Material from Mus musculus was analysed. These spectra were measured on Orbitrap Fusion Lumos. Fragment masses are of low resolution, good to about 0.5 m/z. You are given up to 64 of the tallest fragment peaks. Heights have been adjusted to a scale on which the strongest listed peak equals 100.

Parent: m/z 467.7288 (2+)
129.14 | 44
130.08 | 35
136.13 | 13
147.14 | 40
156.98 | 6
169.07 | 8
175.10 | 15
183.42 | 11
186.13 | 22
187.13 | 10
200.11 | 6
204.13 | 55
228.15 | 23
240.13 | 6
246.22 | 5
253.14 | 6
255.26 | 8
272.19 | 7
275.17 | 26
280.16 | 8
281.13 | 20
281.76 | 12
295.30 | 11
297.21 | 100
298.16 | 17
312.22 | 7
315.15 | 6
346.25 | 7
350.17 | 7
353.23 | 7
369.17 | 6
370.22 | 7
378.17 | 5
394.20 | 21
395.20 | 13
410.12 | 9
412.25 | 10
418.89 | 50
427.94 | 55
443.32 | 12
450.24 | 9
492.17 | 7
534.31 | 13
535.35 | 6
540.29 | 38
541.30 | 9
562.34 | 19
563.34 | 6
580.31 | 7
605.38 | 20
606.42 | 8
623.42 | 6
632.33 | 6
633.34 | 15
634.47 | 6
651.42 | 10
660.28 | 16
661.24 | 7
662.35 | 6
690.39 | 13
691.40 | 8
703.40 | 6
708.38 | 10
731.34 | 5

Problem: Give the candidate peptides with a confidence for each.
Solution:
1. RAS[+79.9663]PPAAGK	99%

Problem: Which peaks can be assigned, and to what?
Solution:
- a1, 129.14
- y1, 147.14
- y2-H2O, 186.13
- a2, 200.11
- y2, 204.13
- b2, 228.15
- b5-H3PO4++, 246.22
- y3, 275.17
- b6-H3PO4++, 281.76
- b5++, 295.30
- b3-H3PO4, 297.21
- y4, 346.25
- b3-NH3, 378.17
- b4-H3PO4, 394.20
- precursor-H3PO4++, 418.89
- y5, 443.32
- b4, 492.17
- y6, 540.29
- y6 iso1, 541.30
- b6-H3PO4, 562.34
- b6-H3PO4 iso1, 563.34
- a6, 632.33
- b7-H3PO4, 633.34
- b7-H3PO4 iso1, 634.47
- b6, 660.28
- b6 iso1, 661.24
- b8-H3PO4, 690.39
- b7, 731.34

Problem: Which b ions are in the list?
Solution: b2, b4, b5, b6 and b7.

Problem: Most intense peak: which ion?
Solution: The signal at m/z 297.21 is annotated b3-H3PO4: the first 3 residues (RAS), charge 1+ after loss of phosphoric acid.